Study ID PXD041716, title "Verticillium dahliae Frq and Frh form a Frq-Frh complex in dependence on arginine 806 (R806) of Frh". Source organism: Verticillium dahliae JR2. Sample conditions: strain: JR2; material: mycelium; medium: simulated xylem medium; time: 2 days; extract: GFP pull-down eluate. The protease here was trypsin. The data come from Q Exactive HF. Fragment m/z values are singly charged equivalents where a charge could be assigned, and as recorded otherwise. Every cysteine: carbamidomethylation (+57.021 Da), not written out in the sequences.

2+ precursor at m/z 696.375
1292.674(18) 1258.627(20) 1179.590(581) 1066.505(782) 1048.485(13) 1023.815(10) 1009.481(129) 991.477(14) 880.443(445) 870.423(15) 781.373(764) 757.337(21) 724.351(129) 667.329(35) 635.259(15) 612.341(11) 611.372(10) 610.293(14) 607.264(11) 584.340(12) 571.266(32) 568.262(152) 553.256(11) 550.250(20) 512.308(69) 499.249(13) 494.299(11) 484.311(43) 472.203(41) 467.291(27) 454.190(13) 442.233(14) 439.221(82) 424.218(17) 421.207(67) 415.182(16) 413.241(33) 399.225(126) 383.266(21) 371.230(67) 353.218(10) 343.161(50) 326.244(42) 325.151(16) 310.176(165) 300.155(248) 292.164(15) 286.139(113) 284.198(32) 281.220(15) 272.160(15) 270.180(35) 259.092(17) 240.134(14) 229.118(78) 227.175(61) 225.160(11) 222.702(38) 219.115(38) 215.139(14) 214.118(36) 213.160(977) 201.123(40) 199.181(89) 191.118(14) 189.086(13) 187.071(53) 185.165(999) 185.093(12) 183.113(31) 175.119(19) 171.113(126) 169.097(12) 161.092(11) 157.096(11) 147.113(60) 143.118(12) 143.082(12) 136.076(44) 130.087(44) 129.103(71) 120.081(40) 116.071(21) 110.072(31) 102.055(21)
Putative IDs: {"VLLGEVGGVEEYK": "near certain, 99%"}
Mods: none
Elemental formula: C63H102N14O21
Bonds covered: 12 of 12
Neutral mass: 1390.735 Da
Specificity: one end was not made by the enzyme
Identified fragments: 102.055: imm(E), 129.103: y1-18, 130.087: y1-17, 136.076: imm(Y), 143.118: internal LG-28, 147.113: y1, 157.096: internal VG, 171.113: internal LG, 185.165: a2, 187.071: internal GE, 199.181: internal LL-28, 201.123: internal EV-28, 213.160: b2, 214.118: internal VGG, 227.175: internal LL, 229.118: internal EV, 259.092: internal EE, 284.198: internal LLG, 286.139: internal GEV, 292.164: y2-18, 300.155: internal LGE, 310.176: y2, 326.244: b3, 343.161: internal GEVG, 383.266: b4, 399.225: internal LGEV, 413.241: internal LLGE, 415.182: internal GVEE, 421.207: y3-18, 439.221: y3, 484.311: a5, 494.299: b5-18, 512.308: b5, 550.250: y4-18, 568.262: y4, 611.372: b6, 667.329: y5, 724.351: y6, 781.373: y7, 880.443: y8, 991.477: y9-18, 1009.481: y9, 1066.505: y10, 1179.590: y11, 1292.674: y12